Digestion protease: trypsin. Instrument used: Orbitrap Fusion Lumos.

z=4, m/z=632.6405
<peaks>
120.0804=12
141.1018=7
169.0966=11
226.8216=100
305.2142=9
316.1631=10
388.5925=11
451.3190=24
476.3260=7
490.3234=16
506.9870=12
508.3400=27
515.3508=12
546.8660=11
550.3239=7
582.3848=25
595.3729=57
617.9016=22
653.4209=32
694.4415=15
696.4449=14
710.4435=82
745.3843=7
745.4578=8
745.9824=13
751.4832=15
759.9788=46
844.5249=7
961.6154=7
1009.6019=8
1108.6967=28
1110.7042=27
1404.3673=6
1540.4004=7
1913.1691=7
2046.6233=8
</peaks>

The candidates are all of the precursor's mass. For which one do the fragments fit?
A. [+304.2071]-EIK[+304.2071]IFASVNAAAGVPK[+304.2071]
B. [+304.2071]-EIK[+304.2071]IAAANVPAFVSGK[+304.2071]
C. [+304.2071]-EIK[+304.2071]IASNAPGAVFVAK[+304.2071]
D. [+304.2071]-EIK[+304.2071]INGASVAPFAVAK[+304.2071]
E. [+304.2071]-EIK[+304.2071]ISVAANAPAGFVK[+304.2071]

B

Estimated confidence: firm
Peaks accounted for: y1 451.3190; y2 508.3400; y3 595.3729; y4 694.4415; y7 1009.6019; b3(2+) 490.3234; b4(2+) 546.8660; b5(2+) 582.3848; b6(2+) 617.9016; b7(2+) 653.4209; b8(2+) 710.4435; b9(2+) 759.9788; int. PA-28 141.1018; int. PA 169.0966; int. PAF 316.1631; immonium F 120.0804; intact tag 305.2142